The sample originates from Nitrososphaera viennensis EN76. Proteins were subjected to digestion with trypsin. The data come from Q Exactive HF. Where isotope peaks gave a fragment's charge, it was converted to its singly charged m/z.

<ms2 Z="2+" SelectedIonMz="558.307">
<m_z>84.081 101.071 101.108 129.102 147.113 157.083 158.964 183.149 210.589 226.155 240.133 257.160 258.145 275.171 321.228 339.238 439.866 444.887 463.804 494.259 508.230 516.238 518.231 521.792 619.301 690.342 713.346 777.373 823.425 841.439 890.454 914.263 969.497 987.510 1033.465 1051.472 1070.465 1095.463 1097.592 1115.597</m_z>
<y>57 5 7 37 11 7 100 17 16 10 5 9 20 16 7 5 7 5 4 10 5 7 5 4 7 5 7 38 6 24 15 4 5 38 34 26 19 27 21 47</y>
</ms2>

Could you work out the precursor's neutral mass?
Evaluating 2 × (m/z − 1.00728) gives 1114.599 Da.

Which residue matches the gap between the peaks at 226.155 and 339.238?
Here the gap is 113.083, a match for leucine or isoleucine (L/I) with its residue mass of 113.084.

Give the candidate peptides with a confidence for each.
1) KPISAASADQK: 99%

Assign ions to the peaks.
84.08 is K-NH3 immonium | 1115.60 is prec | 987.51 is y10 | 777.37 is y8 | 129.10 is y1-H2O | 841.44 is b9 | 258.15 is y2-NH3 | 275.17 is y2 | 890.45 is y9 | 147.11 is y1 | 494.26 is y10(2+) | 226.16 is b2 | 257.16 is y2-H2O | 321.23 is b3-H2O | 101.11 is a1 | 619.30 is y6 | 823.43 is b9-H2O | 339.24 is b3 | 101.07 is Q immonium | 969.50 is b10 | 690.34 is y7

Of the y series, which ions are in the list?
y1, y2, y6, y7, y8, y9 and y10.